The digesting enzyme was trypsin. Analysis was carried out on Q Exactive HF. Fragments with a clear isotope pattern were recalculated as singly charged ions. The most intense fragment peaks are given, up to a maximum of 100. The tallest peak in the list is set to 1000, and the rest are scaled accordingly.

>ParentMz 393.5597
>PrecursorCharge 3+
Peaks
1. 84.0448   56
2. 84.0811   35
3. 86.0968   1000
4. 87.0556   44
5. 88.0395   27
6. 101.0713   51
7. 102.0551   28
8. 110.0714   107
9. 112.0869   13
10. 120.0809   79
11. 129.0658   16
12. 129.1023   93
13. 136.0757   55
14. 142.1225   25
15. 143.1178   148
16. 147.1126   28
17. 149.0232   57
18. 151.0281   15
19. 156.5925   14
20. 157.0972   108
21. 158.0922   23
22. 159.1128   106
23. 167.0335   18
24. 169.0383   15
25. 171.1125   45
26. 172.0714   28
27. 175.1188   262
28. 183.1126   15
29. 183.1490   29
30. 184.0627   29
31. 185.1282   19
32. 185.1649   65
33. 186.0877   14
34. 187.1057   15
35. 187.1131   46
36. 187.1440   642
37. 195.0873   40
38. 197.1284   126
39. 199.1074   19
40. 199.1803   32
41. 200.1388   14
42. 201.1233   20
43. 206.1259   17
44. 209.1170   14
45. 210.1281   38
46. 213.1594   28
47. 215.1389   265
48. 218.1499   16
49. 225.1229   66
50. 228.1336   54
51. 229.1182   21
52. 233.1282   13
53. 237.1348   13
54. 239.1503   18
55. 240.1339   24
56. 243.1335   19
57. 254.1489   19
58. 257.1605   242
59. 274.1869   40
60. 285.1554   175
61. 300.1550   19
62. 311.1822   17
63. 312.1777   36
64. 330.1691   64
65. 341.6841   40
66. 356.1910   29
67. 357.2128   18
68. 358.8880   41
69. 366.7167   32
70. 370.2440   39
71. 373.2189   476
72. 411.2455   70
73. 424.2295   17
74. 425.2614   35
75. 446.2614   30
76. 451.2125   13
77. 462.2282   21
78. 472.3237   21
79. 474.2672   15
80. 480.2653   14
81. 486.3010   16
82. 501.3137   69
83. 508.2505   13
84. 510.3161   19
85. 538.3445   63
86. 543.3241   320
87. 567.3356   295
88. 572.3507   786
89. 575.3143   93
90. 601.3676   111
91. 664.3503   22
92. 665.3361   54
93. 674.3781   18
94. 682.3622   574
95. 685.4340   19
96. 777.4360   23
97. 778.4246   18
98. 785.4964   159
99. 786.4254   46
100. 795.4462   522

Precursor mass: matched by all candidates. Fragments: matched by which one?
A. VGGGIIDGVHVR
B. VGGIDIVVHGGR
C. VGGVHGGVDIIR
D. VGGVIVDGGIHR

Selected: A, VGGGIIDGVHVR. b and y ions with a match: 10 for A, 3 for B, 2 for C and 5 for D.

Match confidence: 0.99
What each peak is:
| m/z | ion |
|---|---|
| 86.0968 | immonium L/I |
| 88.0395 | immonium D |
| 110.0714 | immonium H |
| 112.0869 | immonium R-NH3 |
| 129.1023 | a2+ |
| 157.0972 | b2+ |
| 158.0922 | y1-NH3+ |
| 172.0714 | int(GGG) |
| 175.1188 | y1+ |
| 206.1259 | y3++ |
| 228.1336 | int(GGI) |
| 257.1605 | y2-NH3+ |
| 274.1869 | y2+ |
| 285.1554 | int(GGGI) |
| 341.6841 | y6++ |
| 411.2455 | y3+ |
| 510.3161 | y4+ |
| 567.3356 | y5+ |
| 664.3503 | y6-H2O+ |
| 665.3361 | y6-NH3+ |
| 682.3622 | y6+ |
| 777.4360 | y7-H2O+ |
| 778.4246 | y7-NH3+ |
| 795.4462 | y7+ |